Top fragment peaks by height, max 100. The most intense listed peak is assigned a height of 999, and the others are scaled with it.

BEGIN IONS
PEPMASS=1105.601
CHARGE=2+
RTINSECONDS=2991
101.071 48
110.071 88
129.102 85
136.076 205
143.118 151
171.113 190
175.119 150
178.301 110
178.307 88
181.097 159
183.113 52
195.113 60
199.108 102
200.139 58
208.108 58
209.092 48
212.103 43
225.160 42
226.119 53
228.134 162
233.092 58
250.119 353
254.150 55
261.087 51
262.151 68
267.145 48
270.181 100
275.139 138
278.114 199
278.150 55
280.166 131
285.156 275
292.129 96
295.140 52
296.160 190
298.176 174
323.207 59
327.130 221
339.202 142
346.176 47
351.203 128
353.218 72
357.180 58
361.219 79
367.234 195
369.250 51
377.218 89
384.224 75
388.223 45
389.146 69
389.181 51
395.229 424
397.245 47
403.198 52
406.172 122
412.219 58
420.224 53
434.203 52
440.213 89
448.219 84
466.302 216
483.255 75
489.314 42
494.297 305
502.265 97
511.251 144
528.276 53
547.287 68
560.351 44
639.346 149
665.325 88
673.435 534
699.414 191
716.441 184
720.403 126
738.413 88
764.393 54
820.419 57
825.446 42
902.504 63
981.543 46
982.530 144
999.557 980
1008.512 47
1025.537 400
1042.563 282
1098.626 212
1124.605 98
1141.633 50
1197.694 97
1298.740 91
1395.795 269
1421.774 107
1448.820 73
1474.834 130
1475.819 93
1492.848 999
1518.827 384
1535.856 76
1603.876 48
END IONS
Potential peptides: no confident match
Measured neutral mass: 2209.187 Da

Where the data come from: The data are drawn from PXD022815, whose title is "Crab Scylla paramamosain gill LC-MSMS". Derived from Scylla paramamosain. Proteins were subjected to digestion with trypsin. Acquisition: HCD on Orbitrap Fusion Lumos.